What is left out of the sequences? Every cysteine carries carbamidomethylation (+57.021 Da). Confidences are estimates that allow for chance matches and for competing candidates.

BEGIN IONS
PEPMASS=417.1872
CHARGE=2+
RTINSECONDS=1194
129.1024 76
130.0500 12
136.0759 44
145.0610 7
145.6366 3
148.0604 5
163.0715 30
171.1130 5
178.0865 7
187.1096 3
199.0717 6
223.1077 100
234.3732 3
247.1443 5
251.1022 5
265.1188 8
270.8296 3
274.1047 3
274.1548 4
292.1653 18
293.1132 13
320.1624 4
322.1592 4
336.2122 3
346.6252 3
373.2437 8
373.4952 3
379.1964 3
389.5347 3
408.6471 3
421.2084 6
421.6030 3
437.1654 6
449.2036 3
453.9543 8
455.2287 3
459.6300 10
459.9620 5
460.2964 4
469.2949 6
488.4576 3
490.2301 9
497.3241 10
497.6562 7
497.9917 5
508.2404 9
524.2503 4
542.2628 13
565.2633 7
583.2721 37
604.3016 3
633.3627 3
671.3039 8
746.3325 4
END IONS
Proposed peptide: SYKYESG
Match confidence: 99%
PTMs: none
Precursor error: -0.5 ppm
Intensity explained: 58%
Source protein: Single-stranded DNA-binding protein, mitochondrial (LOC113508427, A0A7E5X262)
Protein positions: 69-75
Observed mass: 832.360 Da
Annotated peaks: 136.08 is immonium Y, 145.06 is y2-H2O, 163.07 is y2, 223.11 is a2, 251.10 is b2, 265.12 is internal-YE-CO, 274.10 is y3-H2O, 292.17 is internal-YK, 293.11 is internal-YE, 379.20 is b3, 421.21 is internal-KYE, 437.17 is y4-H2O, 455.23 is internal-YKY, 508.24 is internal-KYES, 524.25 is b4-H2O, 542.26 is b4, 565.26 is y5-H2O, 583.27 is y5, 671.30 is b5, 746.33 is y6

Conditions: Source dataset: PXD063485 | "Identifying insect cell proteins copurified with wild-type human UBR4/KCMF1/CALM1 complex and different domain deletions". The sample material stems from Trichoplusia ni. Recorded for this sample: strain: High Five cells; material: purified recombinant human UBR4/KCMF1/CALM1 complex with copurified insect proteins; extract: HisTrap affinity and size-exclusion purification. The peptides result from digestion with Asp-N. Acquired on Orbitrap Exploris 480 with HCD.